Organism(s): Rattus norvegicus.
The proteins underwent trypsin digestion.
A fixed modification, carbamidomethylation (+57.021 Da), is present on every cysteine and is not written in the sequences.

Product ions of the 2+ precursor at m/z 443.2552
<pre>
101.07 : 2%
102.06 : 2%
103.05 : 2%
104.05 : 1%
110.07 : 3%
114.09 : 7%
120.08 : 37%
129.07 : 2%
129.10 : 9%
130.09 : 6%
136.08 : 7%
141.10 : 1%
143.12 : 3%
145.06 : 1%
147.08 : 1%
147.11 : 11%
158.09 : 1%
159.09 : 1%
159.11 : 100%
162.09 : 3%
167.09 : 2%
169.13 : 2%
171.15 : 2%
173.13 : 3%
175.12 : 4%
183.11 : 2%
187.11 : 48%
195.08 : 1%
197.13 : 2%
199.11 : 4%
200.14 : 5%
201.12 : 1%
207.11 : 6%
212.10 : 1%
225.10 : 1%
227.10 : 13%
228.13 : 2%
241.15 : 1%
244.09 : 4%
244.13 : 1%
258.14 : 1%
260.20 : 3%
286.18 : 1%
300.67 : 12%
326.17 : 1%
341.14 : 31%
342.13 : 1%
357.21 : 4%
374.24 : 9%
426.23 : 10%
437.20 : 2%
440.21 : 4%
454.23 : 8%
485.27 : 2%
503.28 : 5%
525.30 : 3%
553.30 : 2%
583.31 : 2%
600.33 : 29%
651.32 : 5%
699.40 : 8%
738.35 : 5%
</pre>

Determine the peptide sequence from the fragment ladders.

The 2+ precursor ion, m/z 443.2552, has neutral mass 884.496 Da.

From the C-terminus, the y series, with water plus one proton (19.018) as its origin:
y1 147.11: +128.09 = K
y2 260.20: +113.09 = L/I
y3 374.24: +114.04 = N
y4 503.28: +129.04 = E
y5 600.33: +97.05 = P
y6 699.40: +99.07 = V
Difference between MH+ and the last y ion: 186.10 = a gap, perhaps S + V

b series (read from the N-terminus; start 1.007, a proton):
b2 187.11: +186.10 = a gap, perhaps S + V
b3 286.18: +99.07 = V

Sequence with mass gaps: {186.10}VPENLK. I and L are not distinguished.

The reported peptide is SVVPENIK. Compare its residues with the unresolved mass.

186.10 = SV (calculated 186.100)
Whole peptide: calculated 884.497 Da, measured 884.496.

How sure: very strong, 99%
Marked peaks:
102.06 → imm. E
129.10 → y1-H2O
130.09 → y1-NH3
147.11 → y1
159.11 → a2
169.13 → int(VP-CO)
187.11 → b2
197.13 → int(VP)
199.11 → int(PE-CO)
200.14 → int(NI-CO)
227.10 → int(PE)
228.13 → int(NI)
244.09 → int(EN)
260.20 → y2
286.18 → b3
300.67 → y5²⁺
326.17 → int(VPE)
341.14 → int(PEN)
357.21 → y3-NH3
374.24 → y3
440.21 → int(VPEN)
454.23 → int(PENI)
485.27 → y4-H2O
503.28 → y4
583.31 → y5-NH3
600.33 → y5
699.40 → y6